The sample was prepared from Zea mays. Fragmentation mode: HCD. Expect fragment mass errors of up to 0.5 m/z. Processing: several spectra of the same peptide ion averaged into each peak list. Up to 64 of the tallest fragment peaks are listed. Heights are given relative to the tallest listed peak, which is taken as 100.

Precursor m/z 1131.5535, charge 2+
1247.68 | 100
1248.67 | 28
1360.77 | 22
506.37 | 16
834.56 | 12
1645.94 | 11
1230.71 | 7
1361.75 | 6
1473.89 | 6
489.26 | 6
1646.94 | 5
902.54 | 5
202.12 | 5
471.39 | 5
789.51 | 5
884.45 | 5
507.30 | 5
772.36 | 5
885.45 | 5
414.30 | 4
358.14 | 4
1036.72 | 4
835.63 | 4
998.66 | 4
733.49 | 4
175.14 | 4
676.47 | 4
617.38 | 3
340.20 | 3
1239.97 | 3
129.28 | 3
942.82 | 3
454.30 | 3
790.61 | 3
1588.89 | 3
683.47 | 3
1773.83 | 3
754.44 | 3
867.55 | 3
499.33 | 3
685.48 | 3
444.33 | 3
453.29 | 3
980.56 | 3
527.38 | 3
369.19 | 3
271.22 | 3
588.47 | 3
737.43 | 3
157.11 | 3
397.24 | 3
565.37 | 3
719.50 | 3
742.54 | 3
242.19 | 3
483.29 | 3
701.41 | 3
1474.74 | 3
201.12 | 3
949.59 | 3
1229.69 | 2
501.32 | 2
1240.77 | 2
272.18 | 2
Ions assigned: 175.14: y1 +R; 506.37: y4 +PFS; 676.47: y6 +GL; 733.49: y7 +G; 834.56: y8 +T; 949.59: y9 +D; 1036.72: y10 +S; 1247.68: y12 +PN; 1360.77: y13 +I; 1473.89: y14 +I; 1588.89: y15 +D; 1645.94: y16 +G; 202.12: b2 +SN; 617.38: b6; 789.51: b8 +GD; 902.54: b9 +I; 157.11: y1-H2O; 1229.69: y12-H2O; 1230.71: y12-NH3; 271.22: b3-H2O; 358.14: b4-H2O; 471.39: b5-H2O; 772.36: b8-NH3; 884.45: b9-H2O; 998.66: b10-NH3; 507.30: y4 isotope; 790.61: b8 isotope; 835.63: y8 isotope; 1248.67: y12 isotope; 1361.75: y13 isotope; 1474.74: y14 isotope; 1646.94: y16 isotope
Sequence: SNSSLQGDIIPNSDTGGLPFSR
Confidence in the match: 99%
PTMs: none; Share of listed intensity explained: 76%; Cleavages seen: 13 of 21